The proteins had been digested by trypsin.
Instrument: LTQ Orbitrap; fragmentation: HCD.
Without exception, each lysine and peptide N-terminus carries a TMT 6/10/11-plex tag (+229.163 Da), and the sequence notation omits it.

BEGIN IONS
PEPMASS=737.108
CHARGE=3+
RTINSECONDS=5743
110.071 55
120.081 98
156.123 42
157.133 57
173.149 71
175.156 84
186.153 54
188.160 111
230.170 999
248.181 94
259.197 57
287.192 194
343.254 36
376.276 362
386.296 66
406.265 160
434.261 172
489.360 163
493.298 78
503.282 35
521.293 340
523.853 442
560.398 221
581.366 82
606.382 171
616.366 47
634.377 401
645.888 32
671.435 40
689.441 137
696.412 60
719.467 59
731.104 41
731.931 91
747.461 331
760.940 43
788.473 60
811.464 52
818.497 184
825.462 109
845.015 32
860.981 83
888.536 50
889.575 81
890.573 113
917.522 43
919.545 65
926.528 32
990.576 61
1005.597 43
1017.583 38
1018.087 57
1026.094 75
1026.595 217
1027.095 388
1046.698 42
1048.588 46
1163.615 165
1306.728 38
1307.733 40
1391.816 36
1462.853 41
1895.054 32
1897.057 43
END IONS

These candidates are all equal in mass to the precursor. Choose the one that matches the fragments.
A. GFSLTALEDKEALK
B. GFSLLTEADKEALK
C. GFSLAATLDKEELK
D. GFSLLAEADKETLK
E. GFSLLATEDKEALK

Candidate E. A count of matched b and y ions gives 22 for A, 23 for B, 14 for C, 17 for D and 28 for E.

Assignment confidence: 0.99
Fragment ions:
| m/z | ion |
|---|---|
| 120.081 | Imm-F |
| 230.170 | tag ion |
| 259.197 | a1 |
| 287.192 | b1 |
| 376.276 | y1 |
| 406.265 | a2 |
| 434.261 | b2 |
| 489.360 | y2 |
| 493.298 | a3 |
| 503.282 | b3-18 |
| 521.293 | b3 |
| 523.853 | y5^2 |
| 560.398 | y3 |
| 581.366 | y6^2 |
| 606.382 | a4 |
| 616.366 | b4-18 |
| 634.377 | b4 |
| 645.888 | y7^2 |
| 671.435 | y4-18 |
| 689.441 | y4 |
| 696.412 | y8^2 |
| 719.467 | a5 |
| 731.104 | precursor-18^3 |
| 731.931 | y9^2 |
| 747.461 | b5 |
| 760.940 | b10^2 |
| 788.473 | y10^2 |
| 818.497 | b6 |
| 825.462 | b11^2 |
| 845.015 | y11^2 |
| 860.981 | b12^2 |
| 888.536 | y12^2 |
| 917.522 | b13^2 |
| 919.545 | b7 |
| 1046.698 | y5 |
| 1048.588 | b8 |
| 1163.615 | b9 |
| 1391.816 | y8 |
| 1462.853 | y9 |